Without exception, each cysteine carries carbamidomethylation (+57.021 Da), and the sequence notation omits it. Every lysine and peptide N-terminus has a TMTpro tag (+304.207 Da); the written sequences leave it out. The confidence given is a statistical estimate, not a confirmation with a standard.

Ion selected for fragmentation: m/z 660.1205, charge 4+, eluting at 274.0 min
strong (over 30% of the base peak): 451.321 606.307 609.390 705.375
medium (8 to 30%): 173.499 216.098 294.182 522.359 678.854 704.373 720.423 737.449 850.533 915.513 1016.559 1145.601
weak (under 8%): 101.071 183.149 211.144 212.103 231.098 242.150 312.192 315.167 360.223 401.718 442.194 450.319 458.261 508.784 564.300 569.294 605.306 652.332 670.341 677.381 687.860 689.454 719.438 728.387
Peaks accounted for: 451.321 -> y1 +K, 522.359 -> y2 +A, 609.390 -> y3 +S, 737.449 -> y4 +Q, 850.533 -> y5 +L, 606.307 -> b3 +GED, 705.375 -> b4 +V, 915.513 -> b6 +PL, 1016.559 -> b7 +T, 1145.601 -> b8 +E, 719.438 -> y4-H2O, 720.423 -> y4-NH3, 360.223 -> y4-H2O²⁺, 677.381 -> a4, 183.149 -> int. PL-CO, 211.144 -> int. PL, 216.098 -> int. SQ, 231.098 -> int. TE, 242.150 -> int. LQ, 294.182 -> int. PLT-H2O, 312.192 -> int. PLT, 315.167 -> int. VSQ, 569.294 -> int. PLTEQ, 670.341 -> int. PLTEQT, 101.071 -> Imm-Q
Top hit: GEDVPLTEQTVSQVLQSAK - confident
Mods: only the fixed ones
Elemental formula: C102[13C]14H195N25[15N]4O39
Calculated mass: 2636.4518 Da
Mass error: +0.4 ppm
Intensity explained: 82%
Cleavages seen: 10 of 18
Precursor neutral mass: 2636.453 Da
Stretches of unproven order: G1-D3, P5-L6, Q9-V14

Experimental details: The material is from Mus musculus. Protein digestion was performed with trypsin. Mass spectrometer: Orbitrap Fusion. Fragmentation method: HCD.